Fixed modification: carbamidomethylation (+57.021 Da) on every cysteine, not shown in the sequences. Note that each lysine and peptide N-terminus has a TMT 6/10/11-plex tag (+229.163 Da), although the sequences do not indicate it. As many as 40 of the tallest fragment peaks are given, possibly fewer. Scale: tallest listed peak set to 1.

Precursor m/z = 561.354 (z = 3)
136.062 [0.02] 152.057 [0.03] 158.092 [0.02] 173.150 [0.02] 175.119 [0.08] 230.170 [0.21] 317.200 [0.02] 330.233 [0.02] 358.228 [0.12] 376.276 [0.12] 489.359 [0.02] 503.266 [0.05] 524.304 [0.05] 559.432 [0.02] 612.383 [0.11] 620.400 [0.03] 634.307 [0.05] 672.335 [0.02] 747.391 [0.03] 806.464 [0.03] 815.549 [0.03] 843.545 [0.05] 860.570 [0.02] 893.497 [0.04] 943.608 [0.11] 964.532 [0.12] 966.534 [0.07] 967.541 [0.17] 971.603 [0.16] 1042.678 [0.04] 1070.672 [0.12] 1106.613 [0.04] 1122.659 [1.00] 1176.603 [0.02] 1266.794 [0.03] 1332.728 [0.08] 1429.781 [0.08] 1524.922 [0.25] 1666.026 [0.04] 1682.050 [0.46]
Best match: KQQQVPVAGIR - 98%
Molecular formula: C69[13C]8H134N20[15N]2O19; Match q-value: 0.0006; Species: Homo sapiens; Observed mass: 1681.040 Da
Peak annotations:
136.062 [0.02][unknown] 152.057 [0.03][unknown] 158.092 [0.02][y1-NH3] 173.150 [0.02][unknown] 175.119 [0.08][y1] 230.170 [0.21][cleaved tag] 317.200 [0.02][unknown] 330.233 [0.02][unknown] 358.228 [0.12][unknown] 376.276 [0.12][unknown] 489.359 [0.02][unknown] 503.266 [0.05][unknown] 524.304 [0.05][unknown] 559.432 [0.02][a1] 612.383 [0.11][y6] 620.400 [0.03][unknown] 634.307 [0.05][unknown] 672.335 [0.02][unknown] 747.391 [0.03][unknown] 806.464 [0.03][unknown] 815.549 [0.03][a3] 843.545 [0.05][b3] 860.570 [0.02][unknown] 893.497 [0.04][unknown] 943.608 [0.11][a4] 964.532 [0.12][unknown] 966.534 [0.07][unknown] 967.541 [0.17][unknown] 971.603 [0.16][b4] 1042.678 [0.04][a5] 1070.672 [0.12][b5] 1106.613 [0.04][unknown] 1122.659 [1.00][unknown] 1176.603 [0.02][unknown] 1266.794 [0.03][b7] 1332.728 [0.08][unknown] 1429.781 [0.08][unknown] 1524.922 [0.25][unknown] 1666.026 [0.04][unknown] 1682.050 [0.46][precursor]

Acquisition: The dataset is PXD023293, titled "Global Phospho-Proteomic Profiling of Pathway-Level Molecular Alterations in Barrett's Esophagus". Biological source: Homo sapiens. Recorded for this sample: material: esophageal biopsy; multiplexed: Barrett's esophagus, paired adjacent normal and non-Barrett's control biopsies. The protease here was trypsin. Acquisition instrument: Q Exactive HF-X. Peaks come from MaxQuant's processed lists, in which most multiply charged fragments are given as 1+.